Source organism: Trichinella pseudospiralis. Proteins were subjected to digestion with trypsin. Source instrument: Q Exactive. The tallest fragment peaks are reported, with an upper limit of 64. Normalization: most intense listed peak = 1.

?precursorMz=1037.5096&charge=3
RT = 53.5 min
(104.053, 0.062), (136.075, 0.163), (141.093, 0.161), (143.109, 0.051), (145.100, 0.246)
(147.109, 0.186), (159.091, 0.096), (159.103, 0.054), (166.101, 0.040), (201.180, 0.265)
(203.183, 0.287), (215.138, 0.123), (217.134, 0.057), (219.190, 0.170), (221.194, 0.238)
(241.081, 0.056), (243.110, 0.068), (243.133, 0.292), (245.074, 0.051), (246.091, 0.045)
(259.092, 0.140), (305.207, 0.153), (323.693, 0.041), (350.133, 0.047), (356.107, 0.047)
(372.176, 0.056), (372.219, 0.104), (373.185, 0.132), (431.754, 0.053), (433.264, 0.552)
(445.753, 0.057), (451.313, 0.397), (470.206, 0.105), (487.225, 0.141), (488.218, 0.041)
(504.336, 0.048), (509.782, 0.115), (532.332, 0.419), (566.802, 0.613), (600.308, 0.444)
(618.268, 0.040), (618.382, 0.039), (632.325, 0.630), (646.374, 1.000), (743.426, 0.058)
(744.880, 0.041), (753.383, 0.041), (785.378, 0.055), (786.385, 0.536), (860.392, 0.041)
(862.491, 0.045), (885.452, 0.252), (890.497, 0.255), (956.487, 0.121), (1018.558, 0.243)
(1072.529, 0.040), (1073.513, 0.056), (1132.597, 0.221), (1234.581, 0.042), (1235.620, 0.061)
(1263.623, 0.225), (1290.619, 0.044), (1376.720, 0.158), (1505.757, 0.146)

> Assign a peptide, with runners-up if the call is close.
1) [iTRAQ8plex]-QVNPFQNMLELEEDYAVWC[Methylthio]K[iTRAQ8plex]	0.99

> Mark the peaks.
ion	m/z
imm. M	104.053
imm. Y	136.075
imm. W	159.091
internal-LE-CO	215.138
internal-LE	243.133
internal-ED	245.074
tag ion	305.207
internal-DYA	350.133
internal-PFQ	373.185
b1	433.264
y1	451.313
internal-NPFQ	487.225
a2	504.336
b2	532.332
y2	600.308
a3	618.382
b3	646.374
b4	743.426
y3	786.385
y18(3+)	860.392
y4	885.452
b5	890.497
y5	956.487
b6	1018.558
b7	1132.597
y7	1234.581
b8	1263.623
b9	1376.720
b10	1505.757